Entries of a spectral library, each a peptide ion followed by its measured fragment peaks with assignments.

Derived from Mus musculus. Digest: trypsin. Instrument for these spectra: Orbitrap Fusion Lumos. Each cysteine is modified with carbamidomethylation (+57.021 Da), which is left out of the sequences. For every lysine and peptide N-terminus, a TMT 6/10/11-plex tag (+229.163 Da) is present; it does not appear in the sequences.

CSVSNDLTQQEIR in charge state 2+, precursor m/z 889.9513
124.1089 (110); 175.1191 (369) "y1+"; 208.9640 (126);
216.9547 (143); 217.3154 (129); 230.1705 (1000) "intact tag";
261.1250 (137); 272.7499 (125); 288.2036 (331) "y2+";
390.2018 (202) "b1+"; 408.3004 (124); 477.2328 (168) "b2+";
496.4352 (127); 515.3035 (299); 576.3013 (157) "b3+";
601.9654 (138); 602.6840 (137); 663.3365 (190) "b4+";
706.3631 (142); 887.4941 (178) "y7+"; 892.4067 (339) "b6+";
1330.6522 (165); 1518.4246 (141); 1757.8561 (136)
P(correct): 0.99

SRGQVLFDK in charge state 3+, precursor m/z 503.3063
120.0810 (421) "imm(F)"; 149.0452 (69); 155.1182 (36);
158.1283 (46); 167.0558 (67); 173.1500 (48);
183.1133 (36); 185.1652 (39); 186.0876 (39) "internal GQ";
186.1533 (50); 188.1601 (45); 218.1504 (94);
219.1473 (41); 220.1508 (54); 221.1605 (116);
222.1575 (94); 230.1707 (732) "intact tag"; 233.1653 (68);
237.1558 (117) "b2++"; 244.6556 (85); 248.1813 (78);
251.6691 (84); 265.6667 (65) "b3++"; 281.0517 (51);
299.0624 (189); 300.1718 (94); 307.1853 (37);
315.6987 (278); 317.2032 (54) "b1+"; 321.1829 (105) "b4-NH3++";
327.1956 (56); 329.6962 (253) "b4++"; 333.1776 (42);
334.2297 (49); 336.1878 (54); 337.1851 (39);
344.2218 (38); 344.9773 (75); 356.7194 (35);
358.2298 (50); 365.2330 (905); 376.2768 (1000) "y1+";
378.7385 (107); 379.2306 (206) "b5++"; 421.7750 (328);
431.2827 (94); 435.7726 (319) "b6++"; 456.2779 (84) "b2-NH3+";
473.3035 (52) "b2+"; 483.2567 (39); 491.3040 (731) "y2+";
495.3097 (108); 509.3071 (131) "b7++"; 513.2994 (216) "b3-NH3+";
518.3135 (41); 530.3263 (339) "b3+"; 566.8207 (617) "b8++";
575.8260 (312); 613.3636 (244); 616.3633 (35);
630.3907 (56) "a4+"; 638.3727 (969) "y3+"; 641.3586 (967) "b4-NH3+";
658.3848 (142) "b4+"; 666.8820 (90); 667.3819 (102);
675.3924 (322); 675.8929 (417); 676.8966 (444);
677.3969 (505); 695.4052 (40); 712.4322 (165);
723.4016 (38); 729.4587 (246) "a5+"; 740.4274 (494) "b5-NH3+";
751.4572 (407) "y4+"; 757.4539 (175) "b5+"; 825.5170 (38);
842.5428 (194) "a6+"; 850.5256 (78) "y5+"; 853.5115 (183) "b6-NH3+";
870.5381 (154) "b6+"; 974.5081 (64); 975.5070 (71);
977.5157 (93); 989.6115 (125) "a7+"; 1017.6064 (65) "b7+";
1035.6082 (54) "y7+"; 1060.6478 (36); 1115.6056 (54) "b8-NH3+";
1132.6332 (139) "b8+"; 1149.6583 (43); 1150.6484 (56);
1180.6449 (36); 1181.6462 (42); 1191.6506 (107);
1193.6484 (67); 1195.6512 (44); 1197.6704 (111);
1199.6646 (93)
P(correct): 0.99